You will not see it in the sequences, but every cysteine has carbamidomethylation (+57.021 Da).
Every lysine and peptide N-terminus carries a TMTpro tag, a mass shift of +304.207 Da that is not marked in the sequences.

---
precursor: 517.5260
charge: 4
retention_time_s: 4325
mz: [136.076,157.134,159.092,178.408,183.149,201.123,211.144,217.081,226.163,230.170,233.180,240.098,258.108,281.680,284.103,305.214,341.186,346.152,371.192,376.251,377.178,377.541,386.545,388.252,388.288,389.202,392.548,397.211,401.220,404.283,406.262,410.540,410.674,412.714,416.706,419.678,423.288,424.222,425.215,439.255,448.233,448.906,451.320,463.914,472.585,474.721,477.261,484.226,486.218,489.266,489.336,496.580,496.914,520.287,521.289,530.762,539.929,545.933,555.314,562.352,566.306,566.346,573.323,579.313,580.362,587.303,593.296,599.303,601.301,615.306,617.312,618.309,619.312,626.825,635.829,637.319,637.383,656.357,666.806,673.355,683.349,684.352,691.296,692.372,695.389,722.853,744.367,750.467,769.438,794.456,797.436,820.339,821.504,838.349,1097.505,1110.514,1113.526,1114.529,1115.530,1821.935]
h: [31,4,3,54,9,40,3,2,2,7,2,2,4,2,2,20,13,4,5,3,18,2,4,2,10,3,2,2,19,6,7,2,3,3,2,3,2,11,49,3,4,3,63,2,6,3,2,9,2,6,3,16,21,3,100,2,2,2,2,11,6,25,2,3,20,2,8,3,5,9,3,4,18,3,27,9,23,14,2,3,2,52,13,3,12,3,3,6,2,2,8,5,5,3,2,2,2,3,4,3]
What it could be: {"TDYIPLLDVDEK, carrying a calcium ion in place of two protons (+37.947 Da) at an undetermined site": "90%"}
Protein match: Microtubule-associated protein 4 (MAP4, P27816); Protein's organism: Homo sapiens
Ions assigned:
immonium Y 136.08
y1++ 226.16
y2-H2O++ 281.68
intact tag 305.21
b1 406.26
y1 451.32
b2 521.29
y6++ 530.76
y2-H2O 562.35
y2 580.36
y7++ 587.30
y8-H2O++ 626.83
y8++ 635.83
a3 656.36
b3 684.35
int. PLLD(+37.95)VD 691.30
y9++ 692.37
y3 695.39
a4 769.44
y4 794.46
b4 797.44

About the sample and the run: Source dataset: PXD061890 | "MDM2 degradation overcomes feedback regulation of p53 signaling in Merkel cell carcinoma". Sample: Homo sapiens. The study tests whether degrading MDM2 (KTX-049, KT-253) activates p53 more potently than inhibiting it (DS-3032) in Merkel cell carcinoma. In this dataset, virus-positive MCC cell lines MKL-1 and WaGa were treated in triplicate with DMSO, KTX-049 or DS-3032 for 1 or 24 h. Their proteomes were profiled by TMT multiplexing, with each run being one fraction of a cell-line plex. Proteolysis was carried out with trypsin. The instrument in this experiment was Orbitrap Fusion Lumos; ions were fragmented by HCD.